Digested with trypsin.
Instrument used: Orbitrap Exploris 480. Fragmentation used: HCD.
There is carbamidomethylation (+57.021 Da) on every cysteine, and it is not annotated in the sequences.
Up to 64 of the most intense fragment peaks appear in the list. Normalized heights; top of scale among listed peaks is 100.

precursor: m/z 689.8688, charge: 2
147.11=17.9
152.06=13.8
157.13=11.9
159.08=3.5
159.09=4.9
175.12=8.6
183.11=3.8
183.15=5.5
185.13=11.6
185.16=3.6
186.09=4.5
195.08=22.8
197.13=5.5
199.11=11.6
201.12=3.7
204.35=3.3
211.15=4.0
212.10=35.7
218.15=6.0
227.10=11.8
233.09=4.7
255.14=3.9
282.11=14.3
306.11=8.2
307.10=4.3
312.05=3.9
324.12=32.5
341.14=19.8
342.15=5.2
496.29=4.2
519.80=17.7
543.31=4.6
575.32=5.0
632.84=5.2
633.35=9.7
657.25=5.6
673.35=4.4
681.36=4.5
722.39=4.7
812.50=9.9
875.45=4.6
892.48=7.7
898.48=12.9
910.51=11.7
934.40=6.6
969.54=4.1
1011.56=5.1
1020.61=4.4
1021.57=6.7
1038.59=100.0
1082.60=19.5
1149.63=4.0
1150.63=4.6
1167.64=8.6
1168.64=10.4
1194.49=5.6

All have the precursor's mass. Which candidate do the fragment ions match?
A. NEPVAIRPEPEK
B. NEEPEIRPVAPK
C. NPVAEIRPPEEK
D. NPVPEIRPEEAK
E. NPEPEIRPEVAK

Choice E, NPEPEIRPEVAK.

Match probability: 0.99
Peak assignments:
147.11  y(1)
218.15  y(2)
543.31  y(5)
812.50  y(7)
1038.59  y(9)
519.80  y(9)^2
1167.64  y(10)
632.84  y(11)^2
212.10  b(2)
341.14  b(3)
201.12  y(2)-NH3
1021.57  y(9)-NH3
1149.63  y(10)-H2O
575.32  y(10)-H2O^2
195.08  b(2)-NH3
324.12  b(3)-NH3
681.36  precursor-NH3^2
199.11  internal-PE-CO
227.10  internal-PE
496.29  internal-PEIR
722.39  internal-PEPEIR
1150.63  y(10)-H2O 13C
1168.64  y(10) 13C